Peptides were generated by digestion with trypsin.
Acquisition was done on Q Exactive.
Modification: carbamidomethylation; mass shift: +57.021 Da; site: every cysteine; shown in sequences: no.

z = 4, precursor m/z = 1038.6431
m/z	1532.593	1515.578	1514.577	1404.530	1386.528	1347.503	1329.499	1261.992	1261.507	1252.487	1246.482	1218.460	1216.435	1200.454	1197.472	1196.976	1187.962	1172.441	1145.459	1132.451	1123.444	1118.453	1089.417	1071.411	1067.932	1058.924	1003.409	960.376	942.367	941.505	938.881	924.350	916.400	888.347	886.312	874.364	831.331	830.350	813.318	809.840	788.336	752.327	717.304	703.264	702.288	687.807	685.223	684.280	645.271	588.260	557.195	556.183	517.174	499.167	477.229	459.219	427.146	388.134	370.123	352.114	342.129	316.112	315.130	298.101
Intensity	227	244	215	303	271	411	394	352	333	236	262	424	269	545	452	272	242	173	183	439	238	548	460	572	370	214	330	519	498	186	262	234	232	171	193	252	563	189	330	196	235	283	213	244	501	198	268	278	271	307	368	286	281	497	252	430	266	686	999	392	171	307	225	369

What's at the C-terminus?
Lysine, symbol K.

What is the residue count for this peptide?
36 amino acid residues.

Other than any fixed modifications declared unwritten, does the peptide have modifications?
Yes, specifically phosphorylation on S34.

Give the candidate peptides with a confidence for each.
EEEEGEKEEEEGQEEEEEEEDEGAKSDQAEEGGS[+79.9663]EK
Chance of being right: 99%

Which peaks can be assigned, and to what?
- 557.20: y5
- 886.31: y8 +AEE
- 1216.44: y11 +SDQ
- 388.13: b3 +EEE
- 517.17: b4 +E
- 831.33: b7 +GEK
- 960.38: b8 +E
- 1089.42: b9 +E
- 1218.46: b10 +E
- 1347.50: b11 +E
- 1404.53: b12 +G
- 1532.59: b13 +Q
- 459.22: y5-H3PO4
- 588.26: y6-H3PO4
- 717.30: y7-H3PO4
- 788.34: y8-H3PO4
- 916.40: y9-H3PO4
- 1118.45: y11-H3PO4
- 687.81: y14-H3PO4++
- 752.33: y15-H3PO4++
- 809.84: y16-H3PO4++
- 874.36: y17-H3PO4++
- 938.88: y18-H3PO4++
- 1003.41: y19-H3PO4++
- 1067.93: y20-H3PO4++
- 1132.45: y21-H3PO4++
- 1172.44: y21-H2O++
- 1196.98: y22-H3PO4++
- 370.12: b3-H2O
- 499.17: b4-H2O
- 556.18: b5-H2O
- 685.22: b6-H2O
- 813.32: b7-H2O
- 942.37: b8-H2O
- 1071.41: b9-H2O
- 1200.45: b10-H2O
- 1329.50: b11-H2O
- 1514.58: b13-H2O
- 298.10: internal EEG-H2O
- 315.13: internal EGQ
- 316.11: internal EEG
- 1197.47: y22-H3PO4++ isotope
- 1515.58: b13-H2O isotope

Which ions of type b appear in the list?
b3, b4, b7, b8, b9, b10, b11, b12 and b13.

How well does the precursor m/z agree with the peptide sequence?
Calc. m/z 1038.6398, error +3.1 ppm.